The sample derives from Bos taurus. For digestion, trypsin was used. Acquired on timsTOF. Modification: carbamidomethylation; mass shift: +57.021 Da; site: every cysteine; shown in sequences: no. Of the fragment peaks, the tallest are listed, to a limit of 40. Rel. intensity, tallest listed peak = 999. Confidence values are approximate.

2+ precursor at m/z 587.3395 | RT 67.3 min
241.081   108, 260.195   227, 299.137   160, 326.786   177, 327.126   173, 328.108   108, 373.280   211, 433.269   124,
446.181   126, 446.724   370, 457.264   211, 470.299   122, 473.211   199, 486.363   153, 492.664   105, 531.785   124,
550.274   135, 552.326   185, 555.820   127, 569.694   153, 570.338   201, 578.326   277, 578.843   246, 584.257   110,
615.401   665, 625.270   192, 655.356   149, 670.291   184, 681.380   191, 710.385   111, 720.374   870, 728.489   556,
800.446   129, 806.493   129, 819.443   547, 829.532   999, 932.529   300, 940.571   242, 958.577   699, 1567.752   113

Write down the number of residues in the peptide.
Number of residues: 10.

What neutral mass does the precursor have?
The value is 1172.664 Da, the product of (m/z − 1.00728) and 2.

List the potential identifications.
NTETLELLLK
ID confidence: 99%

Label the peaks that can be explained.
y2	260.195
b3-H2O	327.126
b3-NH3	328.108
y3	373.280
b4	446.181
int. TLEL	457.264
y4	486.363
precursor-H2O²⁺	578.326
y5	615.401
b6-H2O	670.291
y6	728.489
y7	829.532
y8-H2O	940.571
y8	958.577